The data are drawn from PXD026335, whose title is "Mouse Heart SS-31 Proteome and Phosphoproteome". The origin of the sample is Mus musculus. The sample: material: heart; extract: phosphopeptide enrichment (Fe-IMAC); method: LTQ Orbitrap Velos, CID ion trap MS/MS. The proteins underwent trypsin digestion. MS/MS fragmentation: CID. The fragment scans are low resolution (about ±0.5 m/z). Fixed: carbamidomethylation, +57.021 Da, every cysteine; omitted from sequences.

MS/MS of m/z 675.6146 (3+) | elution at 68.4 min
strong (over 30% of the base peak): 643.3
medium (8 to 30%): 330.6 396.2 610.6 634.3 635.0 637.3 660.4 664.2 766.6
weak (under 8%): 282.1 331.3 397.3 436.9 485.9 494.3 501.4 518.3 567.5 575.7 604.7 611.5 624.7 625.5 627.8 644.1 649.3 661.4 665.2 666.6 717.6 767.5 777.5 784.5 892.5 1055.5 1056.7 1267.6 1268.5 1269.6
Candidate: RRT(ph)PS(ph)PDYDLYYYR
Posterior probability: 0.99
Other possibilities: none in contention
PTMs: phosphorylation on T3 and phosphorylation on S5
Chemical formula: C85H123N23O31P2
Explained intensity: 74%
Bonds covered: 7 of 13
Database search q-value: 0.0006
Organism: Mus musculus
Measured neutral mass: 2023.822 Da
Annotation: 330.6 -> b5-H3PO4^2 | 396.2 -> b3-H3PO4 | 397.3 -> b3-H3PO4 iso1 | 436.9 -> b7-H3PO4^2 | 485.9 -> b7^2 | 494.3 -> b3 | 501.4 -> y3 | 518.3 -> b8-H3PO4^2 | 567.5 -> b8^2 | 575.7 -> b9-H3PO4^2 | 624.7 -> b9^2 | 634.3 -> y9^2 | 643.3 -> prec-H3PO4^3 | 660.4 -> b5-H3PO4 | 661.4 -> b5-H3PO4 iso1 | 664.2 -> y4 | 665.2 -> y4 iso1 | 717.6 -> y11-H3PO4^2 | 766.6 -> y11^2 | 777.5 -> y5 | 892.5 -> y6 | 1055.5 -> y7 | 1056.7 -> y7 iso1 | 1267.6 -> y9 | 1268.5 -> y9 iso1